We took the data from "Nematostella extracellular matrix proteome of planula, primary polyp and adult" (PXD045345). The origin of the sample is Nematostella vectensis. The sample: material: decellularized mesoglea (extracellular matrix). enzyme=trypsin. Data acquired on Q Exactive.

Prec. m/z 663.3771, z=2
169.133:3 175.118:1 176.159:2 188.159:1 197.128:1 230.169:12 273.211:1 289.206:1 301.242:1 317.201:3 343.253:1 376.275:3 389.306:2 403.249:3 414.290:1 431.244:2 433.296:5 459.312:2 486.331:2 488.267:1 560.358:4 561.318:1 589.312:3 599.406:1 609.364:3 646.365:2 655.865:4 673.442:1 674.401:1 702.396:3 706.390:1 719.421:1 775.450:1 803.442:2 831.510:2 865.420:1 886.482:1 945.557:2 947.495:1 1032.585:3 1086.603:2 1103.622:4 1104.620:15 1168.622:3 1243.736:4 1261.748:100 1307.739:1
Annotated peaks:
376.275,y1 +K(+229.16)
317.201,b1 +(+229.16)-S
431.244,b2 +N
488.267,b3 +G
589.312,b4 +T
702.396,b5 +I
803.442,b6 +T
459.312,y2-CH4SO
560.358,y3-CH4SO
673.442,y4-CH4SO
831.510,y6-CH4SO
945.557,y7-CH4SO
886.482,b7-CH4SO
289.206,a1
403.249,a2
561.318,a4
674.401,a5
775.450,a6
230.169,whole tag
Top candidate: (+229.16)-SNGTITM(+15.99)K(+229.16)
Match confidence: 90%
Modified residues: a TMT 6/10/11-plex tag on the N-terminus, oxidation on M7 and a TMT 6/10/11-plex tag on K8
Formula: C50[13C]8H102N12[15N]2O18S
Monoisotopic mass: 1324.7426 Da
Precursor error: -2.2 ppm
Intensity explained: 22%
Bond coverage: 7 of 7
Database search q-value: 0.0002
Stretches of unproven order: none